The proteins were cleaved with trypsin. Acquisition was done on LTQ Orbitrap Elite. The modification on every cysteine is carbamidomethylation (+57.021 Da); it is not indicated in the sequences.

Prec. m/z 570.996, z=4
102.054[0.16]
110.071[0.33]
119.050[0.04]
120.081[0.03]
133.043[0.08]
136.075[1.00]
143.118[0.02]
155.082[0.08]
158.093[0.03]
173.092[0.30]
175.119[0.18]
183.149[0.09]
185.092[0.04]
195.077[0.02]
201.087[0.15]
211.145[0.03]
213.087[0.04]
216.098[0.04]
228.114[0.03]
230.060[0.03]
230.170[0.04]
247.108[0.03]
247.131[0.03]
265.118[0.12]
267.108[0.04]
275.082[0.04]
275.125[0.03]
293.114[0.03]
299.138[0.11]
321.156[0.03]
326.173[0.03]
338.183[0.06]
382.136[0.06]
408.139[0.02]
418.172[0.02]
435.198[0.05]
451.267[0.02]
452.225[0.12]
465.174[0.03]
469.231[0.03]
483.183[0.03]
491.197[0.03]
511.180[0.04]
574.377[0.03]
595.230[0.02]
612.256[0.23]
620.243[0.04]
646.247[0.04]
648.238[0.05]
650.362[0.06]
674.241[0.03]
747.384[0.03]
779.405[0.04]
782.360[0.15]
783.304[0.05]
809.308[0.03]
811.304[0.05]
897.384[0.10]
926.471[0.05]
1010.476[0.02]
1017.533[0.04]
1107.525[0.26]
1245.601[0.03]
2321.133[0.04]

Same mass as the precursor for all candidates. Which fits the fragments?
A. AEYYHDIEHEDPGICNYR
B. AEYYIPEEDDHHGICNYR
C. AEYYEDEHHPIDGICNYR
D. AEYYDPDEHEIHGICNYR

The answer is C, AEYYEDEHHPIDGICNYR.

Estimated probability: 99%
What each peak is:
- immonium E, 102.054
- immonium H, 110.071
- immonium C(cam), 133.043
- immonium Y, 136.075
- y1-NH3, 158.093
- a2, 173.092
- y1, 175.119
- int(PI-CO), 183.149
- b2, 201.087
- int(PI), 211.145
- int(HH-CO), 247.131
- int(EY-CO), 265.118
- int(EH), 267.108
- int(CN), 275.082
- int(HH), 275.125
- int(EY), 293.114
- y2-NH3, 321.156
- int(PID), 326.173
- y2, 338.183
- int(DEH), 382.136
- int(YED), 408.139
- y3-NH3, 435.198
- y3, 452.225
- int(EDEH), 511.180
- y4-NH3, 595.230
- y4, 612.256
- y6, 782.360
- y7, 897.384
- y8, 1010.476
- y9, 1107.525